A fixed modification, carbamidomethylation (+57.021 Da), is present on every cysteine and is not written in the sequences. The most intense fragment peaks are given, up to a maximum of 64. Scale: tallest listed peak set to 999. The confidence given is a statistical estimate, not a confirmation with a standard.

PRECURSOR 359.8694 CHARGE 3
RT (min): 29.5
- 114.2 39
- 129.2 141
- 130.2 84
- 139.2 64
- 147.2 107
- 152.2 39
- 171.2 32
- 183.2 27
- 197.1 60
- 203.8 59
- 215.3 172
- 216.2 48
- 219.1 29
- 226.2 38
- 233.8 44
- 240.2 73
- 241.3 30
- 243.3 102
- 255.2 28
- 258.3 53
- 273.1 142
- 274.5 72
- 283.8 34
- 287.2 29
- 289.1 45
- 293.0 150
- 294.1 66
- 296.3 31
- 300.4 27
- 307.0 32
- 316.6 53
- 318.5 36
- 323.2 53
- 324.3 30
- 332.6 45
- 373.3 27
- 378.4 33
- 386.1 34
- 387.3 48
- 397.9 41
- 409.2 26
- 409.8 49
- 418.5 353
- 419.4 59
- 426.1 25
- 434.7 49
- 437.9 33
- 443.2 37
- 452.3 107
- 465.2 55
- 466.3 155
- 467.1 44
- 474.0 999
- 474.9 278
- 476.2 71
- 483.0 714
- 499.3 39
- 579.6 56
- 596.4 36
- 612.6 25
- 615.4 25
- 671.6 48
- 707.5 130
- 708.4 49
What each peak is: 147.2 y1, 466.3 y4, 707.5 y7, 418.5 y8^2, 483.0 y9^2, 243.3 b2, 499.3 b5, 129.2 y1-18, 474.0 y9-18^2, 215.3 a2, 467.1 y4 13C, 708.4 y7 13C
Ranked matches:
#1 LEKAGLDGFK | near certain
Formula: C49H80N12O15 | Monoisotopic mass: 1076.5866 Da | Explained intensity: 52% | Bond coverage: 6 of 9 | Neutral mass: 1076.586 Da | Stretches of unproven order: A4-G5, D7-F9

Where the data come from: In terms of species, the sample is from Sus scrofa domesticus. The sample: strain: Pietrain; material: epididymal spermatozoa; health: mature fertile; fraction: gel band 19; extract: SDS extraction, SDS-PAGE in-gel tryptic digest. Protease for the digest: trypsin. Tandem mass spectra were obtained on LTQ Orbitrap Velos by means of CID fragmentation. Fragments were measured at unit resolution, so match them within 0.5 m/z.